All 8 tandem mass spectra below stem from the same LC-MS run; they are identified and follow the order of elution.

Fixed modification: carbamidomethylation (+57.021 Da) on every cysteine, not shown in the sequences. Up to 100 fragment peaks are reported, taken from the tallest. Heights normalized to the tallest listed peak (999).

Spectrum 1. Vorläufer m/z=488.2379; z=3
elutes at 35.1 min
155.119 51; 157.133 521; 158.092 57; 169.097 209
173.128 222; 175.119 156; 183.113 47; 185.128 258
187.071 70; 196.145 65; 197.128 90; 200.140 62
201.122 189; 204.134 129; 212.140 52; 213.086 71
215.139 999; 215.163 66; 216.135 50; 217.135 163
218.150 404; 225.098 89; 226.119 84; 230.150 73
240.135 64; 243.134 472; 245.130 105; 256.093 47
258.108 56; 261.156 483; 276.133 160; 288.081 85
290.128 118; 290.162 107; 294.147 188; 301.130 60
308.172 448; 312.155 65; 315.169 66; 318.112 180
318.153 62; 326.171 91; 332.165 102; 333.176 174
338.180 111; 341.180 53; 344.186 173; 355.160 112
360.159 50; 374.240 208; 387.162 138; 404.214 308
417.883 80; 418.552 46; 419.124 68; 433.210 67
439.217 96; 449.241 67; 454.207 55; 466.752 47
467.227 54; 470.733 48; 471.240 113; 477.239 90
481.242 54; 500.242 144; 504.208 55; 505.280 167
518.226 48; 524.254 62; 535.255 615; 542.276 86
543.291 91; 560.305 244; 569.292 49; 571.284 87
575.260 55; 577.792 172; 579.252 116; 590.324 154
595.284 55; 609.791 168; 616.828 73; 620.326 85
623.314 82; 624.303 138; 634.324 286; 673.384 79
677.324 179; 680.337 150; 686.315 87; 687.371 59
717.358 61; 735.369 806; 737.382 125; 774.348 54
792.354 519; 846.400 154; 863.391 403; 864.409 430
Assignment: FPAADSHLTTQM(ox)K (fairly confident)
Matched peaks: 217.135 (a2); 230.150 (y2-64); 245.130 (b2); 294.147 (y2); 439.217 (y12^3); 449.241 (y8-64^2); 470.733 (b9^2); 481.242 (y8^2); 560.305 (y5-64); 577.792 (y11-64^2); 609.791 (y11^2); 624.303 (y5); 673.384 (y6-64); 737.382 (y6)

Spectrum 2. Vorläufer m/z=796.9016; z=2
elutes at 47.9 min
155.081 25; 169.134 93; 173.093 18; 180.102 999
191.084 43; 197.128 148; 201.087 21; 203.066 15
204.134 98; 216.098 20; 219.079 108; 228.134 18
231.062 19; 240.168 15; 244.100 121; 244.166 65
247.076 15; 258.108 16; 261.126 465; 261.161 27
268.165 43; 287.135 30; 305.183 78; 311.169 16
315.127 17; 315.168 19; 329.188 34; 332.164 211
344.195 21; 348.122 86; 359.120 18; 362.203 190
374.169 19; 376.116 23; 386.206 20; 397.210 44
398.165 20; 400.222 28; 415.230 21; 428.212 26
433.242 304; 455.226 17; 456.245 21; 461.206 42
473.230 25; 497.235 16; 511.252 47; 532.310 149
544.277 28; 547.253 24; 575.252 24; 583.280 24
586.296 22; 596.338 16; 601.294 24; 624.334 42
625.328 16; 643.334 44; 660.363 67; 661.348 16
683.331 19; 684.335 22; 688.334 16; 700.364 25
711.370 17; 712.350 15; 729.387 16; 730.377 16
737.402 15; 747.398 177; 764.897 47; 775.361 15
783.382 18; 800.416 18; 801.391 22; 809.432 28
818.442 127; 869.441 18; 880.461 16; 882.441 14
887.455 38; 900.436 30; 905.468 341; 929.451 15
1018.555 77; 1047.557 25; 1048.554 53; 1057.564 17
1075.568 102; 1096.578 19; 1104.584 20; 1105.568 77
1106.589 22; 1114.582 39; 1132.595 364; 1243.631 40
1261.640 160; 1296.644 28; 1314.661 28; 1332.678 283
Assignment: LM(ox)AEGGLSASQVAGTGK (confident)
Matched peaks: 173.093 (internal AE-28); 191.084 (internal M(ox)A-28); 197.128 (b2-64); 201.087 (internal AE); 204.134 (y2); 216.098 (internal SQ); 219.079 (internal M(ox)A); 228.134 (internal QV); 258.108 (internal AEG); 261.126 (b2); 268.165 (b3-64); 287.135 (internal ASQ); 305.183 (y3); 315.127 (internal AEGG); 315.168 (internal SQV); 332.164 (b3); 344.195 (y4-18); 348.122 (internal M(ox)AE); 362.203 (y4); 374.169 (internal SASQ); 386.206 (internal ASQV); 397.210 (b4-64); 415.230 (y5-18); 433.242 (y5); 461.206 (b4); 511.252 (b6-64); 532.310 (y6); 547.253 (a6); 575.252 (b6); 624.334 (b7-64); 643.334 (y7-17); 660.363 (y7); 688.334 (b7); 711.370 (b8-64); 729.387 (y8-18); 730.377 (y8-17); 747.398 (y8); 764.897 (p-64^2); 775.361 (b8); 818.442 (y9); 869.441 (b10-64); 887.455 (y10-18); 905.468 (y10); 1018.555 (y11); 1057.564 (y12-18); 1075.568 (y12); 1114.582 (y13-18); 1132.595 (y13); 1243.631 (y14-18); 1261.640 (y14); 1314.661 (y15-18); 1332.678 (y15)

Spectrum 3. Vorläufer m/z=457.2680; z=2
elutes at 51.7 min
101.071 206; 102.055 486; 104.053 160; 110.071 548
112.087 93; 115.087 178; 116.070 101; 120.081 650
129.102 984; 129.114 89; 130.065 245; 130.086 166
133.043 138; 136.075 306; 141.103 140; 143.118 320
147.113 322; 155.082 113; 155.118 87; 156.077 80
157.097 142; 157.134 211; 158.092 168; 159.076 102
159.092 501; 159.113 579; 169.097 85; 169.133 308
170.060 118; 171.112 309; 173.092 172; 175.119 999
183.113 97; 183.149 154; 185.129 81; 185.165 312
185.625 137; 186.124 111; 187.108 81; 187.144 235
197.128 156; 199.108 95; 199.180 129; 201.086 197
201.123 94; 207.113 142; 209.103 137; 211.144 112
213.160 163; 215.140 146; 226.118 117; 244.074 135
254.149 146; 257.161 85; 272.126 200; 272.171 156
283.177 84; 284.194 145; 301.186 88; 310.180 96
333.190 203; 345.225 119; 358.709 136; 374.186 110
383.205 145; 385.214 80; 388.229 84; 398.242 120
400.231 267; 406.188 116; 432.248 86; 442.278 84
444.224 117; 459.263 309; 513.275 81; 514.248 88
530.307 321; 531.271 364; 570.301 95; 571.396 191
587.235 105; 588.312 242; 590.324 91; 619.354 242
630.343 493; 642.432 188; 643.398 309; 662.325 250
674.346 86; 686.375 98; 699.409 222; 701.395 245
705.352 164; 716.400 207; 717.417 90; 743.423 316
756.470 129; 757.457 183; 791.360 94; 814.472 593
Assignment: VAIVMPQR (confident)
Matched peaks: 101.071 (Q immonium); 104.053 (M immonium); 112.087 (R-17 immonium); 129.114 (R immonium); 143.118 (a2); 158.092 (y1-17); 171.112 (b2); 175.119 (y1); 284.194 (b3); 383.205 (y3-17); 400.231 (y3); 514.248 (y4-17); 531.271 (y4); 630.343 (y5); 743.423 (y6); 814.472 (y7)

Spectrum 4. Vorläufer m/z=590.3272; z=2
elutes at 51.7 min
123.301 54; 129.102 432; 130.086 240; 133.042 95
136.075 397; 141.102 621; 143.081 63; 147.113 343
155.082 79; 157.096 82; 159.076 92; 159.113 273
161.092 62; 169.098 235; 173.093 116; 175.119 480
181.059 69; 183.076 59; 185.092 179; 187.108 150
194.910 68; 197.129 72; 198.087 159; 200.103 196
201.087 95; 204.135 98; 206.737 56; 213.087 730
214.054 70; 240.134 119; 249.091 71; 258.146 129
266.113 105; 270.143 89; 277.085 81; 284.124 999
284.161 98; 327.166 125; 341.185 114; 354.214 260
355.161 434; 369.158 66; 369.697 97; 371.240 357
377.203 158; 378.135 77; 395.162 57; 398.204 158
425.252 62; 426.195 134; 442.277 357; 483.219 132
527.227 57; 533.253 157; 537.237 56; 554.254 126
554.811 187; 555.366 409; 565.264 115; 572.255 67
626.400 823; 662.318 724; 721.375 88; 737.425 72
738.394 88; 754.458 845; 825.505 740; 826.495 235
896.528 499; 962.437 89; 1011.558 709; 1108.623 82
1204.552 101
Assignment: APDAAQALAPVR (confident)
Matched peaks: 141.102 (a2); 143.081 (internal AA); 169.098 (b2); 175.119 (y1); 185.092 (internal PD-28); 197.129 (internal PV); 200.103 (internal AQ); 213.087 (internal PD); 266.113 (b3-18); 284.124 (b3); 327.166 (a4); 354.214 (y3-17); 355.161 (b4); 371.240 (y3); 398.204 (a5); 425.252 (y4-17); 426.195 (b5); 442.277 (y4); 483.219 (internal PDAAQ); 537.237 (b6-17); 554.254 (b6); 554.811 (y11^2); 555.366 (y5); 626.400 (y6); 737.425 (y7-17); 754.458 (y7); 825.505 (y8); 896.528 (y9); 1011.558 (y10); 1108.623 (y11)
Further peaks fit a co-eluting peptide: VSTM(ox)ELEHYPGMTEK (3+), giving 147.113 (y1); 187.108 (b2); 377.203 (y3); 565.264 (y5); 662.318 (y6); 962.437 (y8)

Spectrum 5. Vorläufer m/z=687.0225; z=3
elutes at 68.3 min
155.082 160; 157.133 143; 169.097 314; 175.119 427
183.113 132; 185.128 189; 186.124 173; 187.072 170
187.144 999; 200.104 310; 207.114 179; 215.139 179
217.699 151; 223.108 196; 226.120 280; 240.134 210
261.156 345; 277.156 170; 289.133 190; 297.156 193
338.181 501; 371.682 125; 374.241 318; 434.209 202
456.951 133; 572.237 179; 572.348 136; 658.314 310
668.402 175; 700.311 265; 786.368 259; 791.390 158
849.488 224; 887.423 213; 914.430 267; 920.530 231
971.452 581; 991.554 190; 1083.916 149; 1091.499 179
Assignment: TIGRDDQQGPAAAQYIINK (confident)
Matched peaks: 187.144 (a2); 215.139 (b2); 226.120 (internal GPA); 240.134 (internal PAA); 261.156 (y2); 297.156 (internal GPAA); 374.241 (y3); 658.314 (b6); 786.368 (b7); 849.488 (y7); 914.430 (b8); 920.530 (y8); 971.452 (b9); 991.554 (y9)

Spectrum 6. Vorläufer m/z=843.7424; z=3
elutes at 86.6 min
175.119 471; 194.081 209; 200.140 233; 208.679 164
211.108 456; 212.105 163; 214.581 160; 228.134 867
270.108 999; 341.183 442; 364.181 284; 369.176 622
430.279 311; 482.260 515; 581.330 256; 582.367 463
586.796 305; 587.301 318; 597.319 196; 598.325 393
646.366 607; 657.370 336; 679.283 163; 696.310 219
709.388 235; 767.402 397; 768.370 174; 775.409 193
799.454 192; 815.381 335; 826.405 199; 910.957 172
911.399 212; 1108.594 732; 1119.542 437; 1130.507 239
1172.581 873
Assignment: VQPGDVLVADM(ox)TDPNWEPVM(ox)KR (fairly confident)
Matched peaks: 175.119 (y1); 200.140 (a2); 211.108 (b2-17); 228.134 (b2); 270.108 (internal PGD); 369.176 (internal PGDV); 482.260 (internal PGDVL); 581.330 (internal PGDVLV); 582.367 (y5-64); 586.796 (y9^2); 587.301 (y9^2 isotope); 646.366 (y5); 709.388 (b7); 775.409 (y6); 1108.594 (y9-64); 1172.581 (y9)

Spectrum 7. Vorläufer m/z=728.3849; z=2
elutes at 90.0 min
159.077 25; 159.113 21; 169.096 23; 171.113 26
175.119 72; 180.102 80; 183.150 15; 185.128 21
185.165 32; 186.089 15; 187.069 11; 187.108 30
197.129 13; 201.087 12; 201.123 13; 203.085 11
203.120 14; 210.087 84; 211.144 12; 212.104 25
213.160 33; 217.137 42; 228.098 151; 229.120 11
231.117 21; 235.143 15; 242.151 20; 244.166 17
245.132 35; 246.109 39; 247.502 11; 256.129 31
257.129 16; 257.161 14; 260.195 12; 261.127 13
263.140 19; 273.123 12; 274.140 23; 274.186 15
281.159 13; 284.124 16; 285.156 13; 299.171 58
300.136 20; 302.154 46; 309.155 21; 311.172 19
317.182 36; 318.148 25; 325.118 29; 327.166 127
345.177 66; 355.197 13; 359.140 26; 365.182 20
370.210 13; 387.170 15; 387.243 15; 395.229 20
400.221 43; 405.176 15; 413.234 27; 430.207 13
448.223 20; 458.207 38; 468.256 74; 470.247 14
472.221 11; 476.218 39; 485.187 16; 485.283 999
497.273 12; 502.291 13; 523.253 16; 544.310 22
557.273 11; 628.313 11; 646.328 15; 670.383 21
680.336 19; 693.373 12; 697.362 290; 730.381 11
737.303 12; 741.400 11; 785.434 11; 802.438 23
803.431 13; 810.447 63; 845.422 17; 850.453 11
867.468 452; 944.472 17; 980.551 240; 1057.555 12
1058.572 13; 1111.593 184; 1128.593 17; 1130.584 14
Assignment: ASSVMIGLPDPNVR (confident)
Matched peaks: 159.077 (b2); 159.113 (internal SV-28); 169.096 (internal SV-18); 171.113 (internal IG); 175.119 (y1); 183.150 (internal LP-28); 187.108 (internal SV); 203.120 (internal VM-28); 211.144 (internal LP); 212.104 (internal PN); 217.137 (internal MI-28); 228.098 (b3-18); 231.117 (internal VM); 245.132 (internal MI); 246.109 (b3); 256.129 (internal SSV-18); 257.161 (y2-17); 274.140 (internal SSV); 274.186 (y2); 300.136 (internal SVM-18); 302.154 (internal MIG); 311.172 (internal PNV); 317.182 (a4); 318.148 (internal SVM); 327.166 (b4-18); 345.177 (b4); 448.223 (a5); 458.207 (b5-18); 468.256 (y4-17); 476.218 (b5); 485.283 (y4); 523.253 (internal PDPNV); 628.313 (b7-18); 646.328 (b7); 680.336 (y6-17); 697.362 (y6); 741.400 (b8-18); 810.447 (y7); 867.468 (y8); 980.551 (y9); 1111.593 (y10)

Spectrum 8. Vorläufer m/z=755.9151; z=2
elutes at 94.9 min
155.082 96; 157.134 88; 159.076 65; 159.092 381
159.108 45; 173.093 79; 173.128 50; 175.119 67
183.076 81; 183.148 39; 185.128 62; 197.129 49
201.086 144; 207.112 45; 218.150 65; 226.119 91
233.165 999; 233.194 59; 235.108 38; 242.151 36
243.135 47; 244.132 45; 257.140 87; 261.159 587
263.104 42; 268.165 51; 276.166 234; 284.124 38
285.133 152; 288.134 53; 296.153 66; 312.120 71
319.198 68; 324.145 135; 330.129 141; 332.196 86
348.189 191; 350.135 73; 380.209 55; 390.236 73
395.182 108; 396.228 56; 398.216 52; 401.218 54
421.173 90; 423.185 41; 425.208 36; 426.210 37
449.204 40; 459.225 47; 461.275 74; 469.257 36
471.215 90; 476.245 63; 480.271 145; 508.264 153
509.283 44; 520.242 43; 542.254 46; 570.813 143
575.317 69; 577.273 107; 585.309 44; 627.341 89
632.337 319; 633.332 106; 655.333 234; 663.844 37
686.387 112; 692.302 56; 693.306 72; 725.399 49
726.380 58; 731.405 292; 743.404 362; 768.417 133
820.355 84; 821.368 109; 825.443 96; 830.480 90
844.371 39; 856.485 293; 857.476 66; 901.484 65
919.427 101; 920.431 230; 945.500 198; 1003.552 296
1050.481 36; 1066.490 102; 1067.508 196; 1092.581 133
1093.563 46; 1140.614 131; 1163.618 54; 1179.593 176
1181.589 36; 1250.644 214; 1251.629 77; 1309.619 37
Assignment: IAWHFIGPLQSNK (confident)
Matched peaks: 157.134 (a2); 159.092 (W immonium); 185.128 (b2); 244.132 (y2-17); 261.159 (y2); 268.165 (internal IGP); 348.189 (y3); 395.182 (internal AWH); 398.216 (internal HFI); 459.225 (y4-17); 471.215 (internal WHF); 476.245 (y4); 480.271 (a4); 508.264 (b4); 509.283 (b9-18^2); 570.813 (y10^2); 627.341 (a5); 655.333 (b5); 663.844 (y11^2); 686.387 (y6); 725.399 (y7-18); 726.380 (y7-17); 743.404 (y7); 768.417 (b6); 825.443 (b7); 856.485 (y8); 1003.552 (y9); 1140.614 (y10); 1163.618 (b10); 1250.644 (b11)
Further peaks fit a co-eluting peptide: EAELFVQDWDTR (2+), giving 175.119 (y1); 201.086 (b2); 276.166 (y2); 330.129 (b3); 577.273 (y4); 692.302 (y5); 820.355 (y6); 919.427 (y7); 1066.490 (y8)

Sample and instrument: Sample origin: Cupriavidus metallidurans CH34. Sample conditions: medium: Tris-buffered mineral salt medium with sodium gluconate. Protein cleavage by trypsin. Instrument: Orbitrap Exploris 480; fragmentation: HCD.